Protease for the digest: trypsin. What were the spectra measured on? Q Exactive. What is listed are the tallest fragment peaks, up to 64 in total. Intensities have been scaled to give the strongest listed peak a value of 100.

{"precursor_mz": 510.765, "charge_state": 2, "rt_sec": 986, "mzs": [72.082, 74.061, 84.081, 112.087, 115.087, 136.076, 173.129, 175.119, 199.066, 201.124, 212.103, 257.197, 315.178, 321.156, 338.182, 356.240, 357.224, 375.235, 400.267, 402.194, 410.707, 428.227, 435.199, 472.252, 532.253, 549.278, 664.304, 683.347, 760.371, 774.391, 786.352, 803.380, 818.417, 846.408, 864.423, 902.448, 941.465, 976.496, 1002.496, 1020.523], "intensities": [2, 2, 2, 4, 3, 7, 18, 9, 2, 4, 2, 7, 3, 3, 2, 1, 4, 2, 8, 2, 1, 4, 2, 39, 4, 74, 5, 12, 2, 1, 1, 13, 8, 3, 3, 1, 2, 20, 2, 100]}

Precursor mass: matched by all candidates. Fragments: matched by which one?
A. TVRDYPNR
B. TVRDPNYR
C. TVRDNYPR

B, peptide TVRDPNYR.

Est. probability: 99%
Peaks accounted for: imm V (72.08); a(1) (74.06); imm R-NH3 (112.09); imm Y (136.08); a(2) (173.13); y(1) (175.12); b(2) (201.12); internal PN (212.10); y(2)-NH3 (321.16); y(2) (338.18); b(3) (357.22); y(6)-NH3^2 (402.19); y(6)^2 (410.71); y(3)-NH3 (435.20); b(4) (472.25); y(4)-NH3 (532.25); y(4) (549.28); y(5) (664.30); b(6) (683.35); y(6)-NH3 (803.38); a(7) (818.42); b(7) (846.41); y(7)-NH3 (902.45); parent (1020.52)